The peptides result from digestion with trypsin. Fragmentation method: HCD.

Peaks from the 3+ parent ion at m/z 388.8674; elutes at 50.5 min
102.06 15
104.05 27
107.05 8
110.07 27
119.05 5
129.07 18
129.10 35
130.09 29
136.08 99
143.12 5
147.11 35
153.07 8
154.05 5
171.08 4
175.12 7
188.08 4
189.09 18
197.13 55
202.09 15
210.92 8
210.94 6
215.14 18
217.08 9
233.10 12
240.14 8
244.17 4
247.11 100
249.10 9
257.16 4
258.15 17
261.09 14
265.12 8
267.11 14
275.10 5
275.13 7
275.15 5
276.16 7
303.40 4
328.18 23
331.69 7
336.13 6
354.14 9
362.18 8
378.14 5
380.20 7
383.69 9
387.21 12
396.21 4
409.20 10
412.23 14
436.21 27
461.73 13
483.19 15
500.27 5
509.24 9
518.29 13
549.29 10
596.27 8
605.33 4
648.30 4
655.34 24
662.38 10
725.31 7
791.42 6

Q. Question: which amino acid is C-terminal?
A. K, that is, lysine.

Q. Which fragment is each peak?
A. y1 147.11; y3 412.23; y4 549.29; y4++ 275.15; y5 662.38; y5++ 331.69; y6 791.42; y6++ 396.21; y7++ 461.73; y1-H2O 129.10; y1-NH3 130.09; y2-H2O 257.16; y2-NH3 258.15; y6-H2O++ 387.21; a1 102.06; a2 215.14; int(ELH-H2O) 362.18; int(ELH) 380.20; immonium M 104.05; immonium H 110.07

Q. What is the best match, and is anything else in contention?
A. EIMELHHQK
Probability: 99%
Competing matches: -

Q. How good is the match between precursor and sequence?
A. Calc. m/z 388.8659, error +4.0 ppm.

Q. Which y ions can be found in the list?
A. y1, y3, y4, y5, y6 and y7.

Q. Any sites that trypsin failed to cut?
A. There are none.

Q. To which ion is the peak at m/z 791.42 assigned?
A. mz=791.42; ion=y6; description=the last 6 residues (ELHHQK), charge 1+